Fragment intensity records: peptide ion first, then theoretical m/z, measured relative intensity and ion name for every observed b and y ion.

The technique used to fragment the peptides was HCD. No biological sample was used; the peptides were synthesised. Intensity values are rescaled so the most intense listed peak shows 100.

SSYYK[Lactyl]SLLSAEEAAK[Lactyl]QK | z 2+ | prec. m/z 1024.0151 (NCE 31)
147.113: 18 <y1>
175.071: 1 <b2>
275.171: 18 <y2>
338.135: 46 <b3>
475.287: 47 <y3>
501.198: 25 <b4>
546.325: 30 <y4>
617.362: 27 <y5>
701.314: 26 <b5>
746.404: 22 <y6>
751.357: 2 <b13++>
788.346: 10 <b6>
875.447: 33 <y7>
901.430: 5 <b7>
946.484: 55 <y8>
980.499: 2 <y16++>
1014.514: 6 <b8>
1033.516: 100 <y9>
1101.546: 2 <b9>
1146.600: 56 <y10>
1259.684: 19 <y11>
1346.716: 52 <y12>
1501.706: 1 <b13>
1546.832: 8 <y13>
1572.743: 1 <b14>
1709.896: 1 <y14>

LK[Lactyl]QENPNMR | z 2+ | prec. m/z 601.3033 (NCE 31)
175.119: 11 <y1>
259.131: 1 <y4++>
306.159: 4 <y2>
314.207: 41 <b2>
316.153: 1 <y5++>
391.706: 1 <b6++>
420.202: 2 <y3>
442.266: 8 <b3>
444.703: 1 <y7++>
448.727: 1 <b7++>
517.255: 36 <y4>
544.761: 16 <y8++>
571.309: 2 <b4>
631.298: 25 <y5>
685.352: 1 <b5>
760.341: 41 <y6>
782.404: 1 <b6>
888.399: 100 <y7>
1027.488: 1 <b8>
1088.515: 4 <y8>

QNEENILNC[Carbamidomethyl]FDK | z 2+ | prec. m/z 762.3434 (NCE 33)
147.113: 19 <y1>
243.109: 6 <b2>
262.140: 10 <y2>
372.151: 2 <b3>
409.208: 8 <y3>
569.239: 12 <y4>
641.293: 7 <y10++>
683.282: 20 <y5>
796.366: 28 <y6>
909.450: 10 <y7>
1023.493: 13 <y8>
1152.535: 5 <y9>
1281.578: 100 <y10>
1395.621: 2 <y11>

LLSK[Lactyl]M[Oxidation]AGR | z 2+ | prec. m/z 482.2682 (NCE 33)
175.119: 9 <y1>
227.175: 20 <b2>
232.140: 6 <y2>
303.178: 15 <y3>
314.207: 4 <b3>
325.668: 7 <y5++>
369.184: 14 <y6++>
425.726: 8 <y7++>
450.213: 25 <y4>
650.329: 15 <y5>
737.361: 100 <y6>
850.445: 19 <y7>

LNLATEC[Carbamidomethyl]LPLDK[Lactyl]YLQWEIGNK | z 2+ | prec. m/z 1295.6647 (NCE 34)
147.113: 17 <y1>
228.134: 100 <b2>
261.156: 4 <y2>
318.177: 47 <y3>
341.218: 42 <b3>
412.255: 9 <b4>
431.261: 36 <y4>
513.303: 8 <b5>
560.304: 31 <y5>
642.346: 8 <b6>
746.383: 49 <y6>
874.442: 23 <y7>
987.526: 32 <y8>
1016.016: 32 <b16++>
1150.589: 20 <y9>
1350.705: 18 <y10>
1465.732: 8 <y11>
1578.816: 6 <y12>
1675.869: 68 <y13>
1788.953: 7 <y14>

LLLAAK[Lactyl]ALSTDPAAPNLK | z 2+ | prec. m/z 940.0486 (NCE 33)
147.113: 13 <y1>
227.175: 28 <b2>
260.197: 9 <y2>
340.259: 13 <b3>
374.240: 23 <y3>
471.293: 100 <y4>
542.330: 23 <y5>
710.420: 81 <y7>
753.487: 15 <b7>
1013.526: 28 <y10>
1126.610: 13 <y11>
1197.647: 30 <y12>
1397.763: 11 <y13>
1468.801: 14 <y14>

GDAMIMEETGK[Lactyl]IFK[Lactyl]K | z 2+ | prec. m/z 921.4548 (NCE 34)
147.113: 24 <y1>
173.056: 4 <b2>
244.093: 100 <b3>
347.229: 47 <y2>
375.133: 39 <b4>
488.217: 13 <b5>
494.297: 54 <y3>
607.381: 24 <y4>
748.300: 10 <b7>
807.497: 7 <y5>
864.519: 20 <y6>
965.567: 31 <y7>
1223.652: 46 <y9>
1354.692: 62 <y10>
1467.776: 22 <y11>

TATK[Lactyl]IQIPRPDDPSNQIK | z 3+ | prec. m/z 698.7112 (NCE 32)
147.113: 60 <y1>
173.092: 52 <b2>
260.197: 15 <y2>
401.209: 17 <y7++>
474.256: 14 <b4>
507.249: 6 <y9++>
585.299: 65 <y10++>
587.340: 10 <b5>
633.826: 47 <y11++>
686.383: 50 <y6>
715.398: 4 <b6>
754.397: 58 <y13++>
801.410: 22 <y7>
810.939: 100 <y14++>
828.483: 2 <b7>
910.997: 32 <y15++>
916.437: 9 <y8>
961.521: 85 <y16++>
997.039: 5 <y17++>
1013.490: 42 <y9>
1081.636: 3 <b9>
1169.591: 5 <y10>
1266.644: 6 <y11>

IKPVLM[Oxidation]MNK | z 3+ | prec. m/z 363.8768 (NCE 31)
147.113: 62 <y1>
196.602: 1 <y3++>
219.657: 1 <b4++>
242.186: 18 <b2>
261.156: 87 <y2>
270.119: 5 <y4++>
276.199: 2 <b5++>
326.661: 12 <y5++>
339.239: 2 <b3>
349.717: 3 <b6++>
392.196: 66 <y3>
424.722: 54 <y7++>
438.307: 22 <b4>
472.259: 9 <b8++>
488.770: 100 <y8++>
539.232: 80 <y4>
551.392: 10 <b5>
652.316: 38 <y5>
751.384: 17 <y6>
848.437: 36 <y7>